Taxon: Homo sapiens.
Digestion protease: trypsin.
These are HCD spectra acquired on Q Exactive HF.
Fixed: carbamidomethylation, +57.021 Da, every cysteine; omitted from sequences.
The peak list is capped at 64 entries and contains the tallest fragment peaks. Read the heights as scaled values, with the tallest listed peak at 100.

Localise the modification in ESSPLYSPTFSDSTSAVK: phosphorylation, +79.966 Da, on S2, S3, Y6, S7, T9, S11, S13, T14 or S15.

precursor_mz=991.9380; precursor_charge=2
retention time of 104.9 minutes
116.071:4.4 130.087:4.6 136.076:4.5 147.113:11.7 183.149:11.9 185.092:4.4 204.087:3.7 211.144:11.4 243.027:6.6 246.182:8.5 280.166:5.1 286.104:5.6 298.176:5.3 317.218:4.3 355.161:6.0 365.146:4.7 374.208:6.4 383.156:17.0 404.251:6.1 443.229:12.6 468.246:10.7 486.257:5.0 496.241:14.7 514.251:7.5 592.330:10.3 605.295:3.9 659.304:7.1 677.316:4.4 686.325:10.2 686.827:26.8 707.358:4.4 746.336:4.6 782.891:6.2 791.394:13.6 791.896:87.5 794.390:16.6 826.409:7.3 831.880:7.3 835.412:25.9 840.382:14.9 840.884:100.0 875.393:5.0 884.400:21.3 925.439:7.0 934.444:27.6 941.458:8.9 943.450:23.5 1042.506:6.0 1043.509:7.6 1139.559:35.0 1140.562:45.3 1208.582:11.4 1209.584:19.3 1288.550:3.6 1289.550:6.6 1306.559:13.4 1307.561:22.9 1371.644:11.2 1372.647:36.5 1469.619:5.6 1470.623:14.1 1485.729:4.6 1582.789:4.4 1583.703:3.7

S7 is the site: ESSPLYS(ph)PTFSDSTSAVK. Placement on S7 fits b6 at 677.316 and y12 at 1306.559; placement on Y6 does not. With the modification on S7 there is a fit to y10 at 1042.506 and y11 at 1139.559; with it on T9 there is not. With the modification on S7 there is a fit to b5 at 514.251, y15 2+ at 840.382 and y12 at 1306.559; with it on S3 there is not.

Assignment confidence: firm
Fragment assignments: {"y1-NH3": 130.09, "Imm-Y": 136.08, "y1": 147.11, "y2": 246.18, "internal SPL-H2O": 280.17, "b3-H2O": 286.10, "internal SPL": 298.18, "y3": 317.22, "internal PLY": 374.21, "b4-H2O": 383.16, "y4": 404.25, "a5": 486.26, "b5-H2O": 496.24, "b5": 514.25, "y6": 592.33, "b6-H2O": 659.30, "b6": 677.32, "y13-H3PO4 2+": 686.33, "y7": 707.36, "b7-H3PO4": 746.34, "y15-H3PO4 2+": 791.39, "y8": 794.39, "y15 2+": 840.38, "y16-NH3 2+": 875.39, "y9": 941.46, "y10": 1042.51, "y10 isotope": 1043.51, "y11": 1139.56, "y11 isotope": 1140.56, "y12-H3PO4": 1208.58, "y12-H2O": 1288.55, "y12": 1306.56, "y13-H3PO4": 1371.64, "y13": 1469.62}